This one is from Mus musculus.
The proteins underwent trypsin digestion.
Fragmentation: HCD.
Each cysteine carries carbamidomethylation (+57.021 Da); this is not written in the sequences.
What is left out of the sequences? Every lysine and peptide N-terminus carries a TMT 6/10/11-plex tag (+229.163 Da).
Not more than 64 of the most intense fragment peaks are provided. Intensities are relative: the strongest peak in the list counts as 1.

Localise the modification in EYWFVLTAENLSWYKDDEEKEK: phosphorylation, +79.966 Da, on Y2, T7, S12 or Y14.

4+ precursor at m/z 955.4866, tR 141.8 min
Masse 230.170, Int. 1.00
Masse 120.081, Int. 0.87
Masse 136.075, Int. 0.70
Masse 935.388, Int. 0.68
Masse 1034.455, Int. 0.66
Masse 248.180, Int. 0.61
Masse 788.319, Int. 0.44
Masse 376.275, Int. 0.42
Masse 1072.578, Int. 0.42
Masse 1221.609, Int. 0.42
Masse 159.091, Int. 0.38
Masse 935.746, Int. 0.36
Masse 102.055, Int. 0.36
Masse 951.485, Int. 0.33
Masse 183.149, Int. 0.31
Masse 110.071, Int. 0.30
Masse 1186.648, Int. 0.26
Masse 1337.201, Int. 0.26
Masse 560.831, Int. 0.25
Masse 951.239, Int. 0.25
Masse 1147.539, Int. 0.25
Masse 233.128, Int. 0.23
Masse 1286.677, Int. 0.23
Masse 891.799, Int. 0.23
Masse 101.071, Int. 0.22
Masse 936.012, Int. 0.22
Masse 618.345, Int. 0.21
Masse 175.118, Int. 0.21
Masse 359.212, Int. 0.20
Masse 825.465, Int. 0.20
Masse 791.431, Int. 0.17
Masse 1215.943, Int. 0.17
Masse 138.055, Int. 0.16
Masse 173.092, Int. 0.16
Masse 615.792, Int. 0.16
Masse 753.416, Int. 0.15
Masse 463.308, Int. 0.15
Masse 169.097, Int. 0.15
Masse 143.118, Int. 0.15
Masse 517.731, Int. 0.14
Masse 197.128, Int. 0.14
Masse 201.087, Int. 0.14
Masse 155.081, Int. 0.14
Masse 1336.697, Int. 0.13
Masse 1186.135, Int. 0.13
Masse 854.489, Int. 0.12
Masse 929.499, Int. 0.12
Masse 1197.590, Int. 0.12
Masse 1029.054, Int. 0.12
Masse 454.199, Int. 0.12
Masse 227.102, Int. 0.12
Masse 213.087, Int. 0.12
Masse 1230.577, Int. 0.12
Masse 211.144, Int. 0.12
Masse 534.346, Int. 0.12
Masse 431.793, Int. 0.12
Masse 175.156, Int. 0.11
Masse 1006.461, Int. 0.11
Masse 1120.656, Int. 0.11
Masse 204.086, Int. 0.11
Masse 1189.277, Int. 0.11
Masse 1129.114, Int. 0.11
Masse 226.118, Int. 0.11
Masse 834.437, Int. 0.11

The site of modification is Y2; the peptide is EY(+79.97)WFVLTAENLSWYKDDEEKEK. The fragment evidence, b3 at 788.319, b4 at 935.388 and b5 at 1034.455, agrees with Y2 but not with T7. With the modification on Y2 there is a fit to b3 at 788.319, b4 at 935.388 and b5 at 1034.455; with it on S12 there is not. Agreement with b3 at 788.319, b4 at 935.388 and b5 at 1034.455 is found for Y2 but not for Y14.

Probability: 0.99
Annotated peaks: imm(E) (102.06), imm(F) (120.08), imm(Y) (136.08), internal TA-H2O (155.08), imm(W) (159.09), internal TA (173.09), internal AE (201.09), intact tag (230.17), b1 (359.21), y1 (376.28), y3 2+ (431.79), y5 2+ (560.83), y6 2+ (618.35), b3 (788.32), y8 2+ (854.49), b4 (935.39), y9 2+ (936.01), a5 (1006.46), y10 2+ (1029.05), b5 (1034.46), y11 2+ (1072.58), y5 (1120.66), y12 2+ (1129.11), b6 (1147.54), y13 2+ (1186.14), b7-H2O (1230.58), y16 2+ (1336.70), y16 2+ isotope (1337.20)